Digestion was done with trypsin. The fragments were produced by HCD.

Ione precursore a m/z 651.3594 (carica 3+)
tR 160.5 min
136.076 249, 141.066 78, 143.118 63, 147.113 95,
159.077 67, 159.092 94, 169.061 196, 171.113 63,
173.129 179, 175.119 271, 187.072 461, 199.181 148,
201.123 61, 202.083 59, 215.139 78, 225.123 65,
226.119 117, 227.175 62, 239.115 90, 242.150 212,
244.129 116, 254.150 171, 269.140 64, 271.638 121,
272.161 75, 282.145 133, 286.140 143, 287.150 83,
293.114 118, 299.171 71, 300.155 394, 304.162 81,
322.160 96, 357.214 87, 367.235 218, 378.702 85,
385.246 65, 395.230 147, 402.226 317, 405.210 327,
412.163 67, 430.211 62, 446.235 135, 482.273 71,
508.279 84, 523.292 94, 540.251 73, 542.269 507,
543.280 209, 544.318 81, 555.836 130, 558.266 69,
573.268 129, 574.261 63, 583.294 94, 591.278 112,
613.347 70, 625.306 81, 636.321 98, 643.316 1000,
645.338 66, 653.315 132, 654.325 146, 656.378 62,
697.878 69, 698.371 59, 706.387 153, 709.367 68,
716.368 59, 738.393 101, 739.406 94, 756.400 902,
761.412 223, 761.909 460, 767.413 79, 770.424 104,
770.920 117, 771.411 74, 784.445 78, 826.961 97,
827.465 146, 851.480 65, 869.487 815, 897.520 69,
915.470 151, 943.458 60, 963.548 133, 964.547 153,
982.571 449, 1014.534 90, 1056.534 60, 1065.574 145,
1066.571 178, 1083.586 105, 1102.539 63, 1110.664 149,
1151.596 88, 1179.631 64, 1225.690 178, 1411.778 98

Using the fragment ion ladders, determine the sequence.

With m/z 651.3594 and charge 3+, the precursor has a neutral mass of 1951.056 Da.

y ions in order from the C-terminus, measured from water plus a proton (19.018):
y1 175.119: +156.101 = R
y2 304.162: +129.043 = E
y3 405.210: +101.048 = T
y4 542.269: +137.059 = H
y5 643.316: +101.047 = T
y6 756.400: +113.084 = L/I
y7 869.487: +113.087 = L/I
y8 982.571: +113.084 = L/I
y9 1110.664: +128.093 = K
y10 1225.690: +115.026 = D
y11 1411.778: +186.088 = W
MH+ minus the last y ion: 540.29 = a gap of unknown composition

b series, reading in from the N-terminus, initial value a proton (1.007):
b ion 187.072: +186.065 = perhaps W, or A + D, or E + G (order unknown)
b ion 300.155: +113.083 = L/I
b ion 1083.586: +783.431 = a gap of unknown composition

Across the two ladders, b 300.155 to the complement of y 1411.778: 241.14 = perhaps L/I + Q (order unknown)

So far the sequence reads (186.065 Da)L(241.14 Da)WDKLLLTHTER, with masses in place of the unread parts. I and L are not distinguished.

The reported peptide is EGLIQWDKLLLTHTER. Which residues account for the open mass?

The gap of 186.065 is EG, calculated 186.064.
The gap of 241.14 is IQ, calculated 241.143.
Its calculated mass is 1951.053 Da, and the precursor gives 1951.056.

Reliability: 99%
Fragment assignments: [(643.316, "y5"), (756.400, "y6"), (869.487, "y7"), (542.269, "y4"), (187.072, "b2"), (761.909, "y12-NH3^2+"), (982.571, "y8"), (300.155, "b3"), (405.210, "y3"), (175.119, "y1"), (761.412, "y12-H2O^2+"), (242.150, "internal-IQ"), (169.061, "b2-H2O"), (1066.571, "b9-H2O isotope"), (1225.690, "y10"), (706.387, "y11^2+"), (1110.664, "y9"), (199.181, "internal-LI-CO"), (395.230, "b4-H2O"), (827.465, "y13^2+ isotope"), (1065.574, "b9-H2O"), (282.145, "b3-H2O"), (555.836, "y9^2+"), (271.638, "y4^2+"), (770.920, "y12^2+ isotope"), (244.129, "internal-DK"), (1083.586, "b9"), (770.424, "y12^2+"), (738.393, "y6-H2O"), (1411.778, "y11"), (826.961, "y13^2+"), (322.160, "y5^2+"), (523.292, "b5-H2O"), (159.092, "W immonium"), (239.115, "internal-TH"), (357.214, "internal-DKL"), (378.702, "y6^2+"), (304.162, "y2"), (625.306, "y5-H2O"), (215.139, "internal-LT"), (272.161, "a3"), (613.347, "y10^2+"), (558.266, "internal-QWDK"), (697.878, "y11-NH3^2+"), (709.367, "b6-H2O"), (159.077, "a2"), (851.480, "y7-H2O"), (171.113, "internal-GL"), (143.118, "internal-GL-CO"), (430.211, "internal-WDK"), (227.175, "internal-LI")]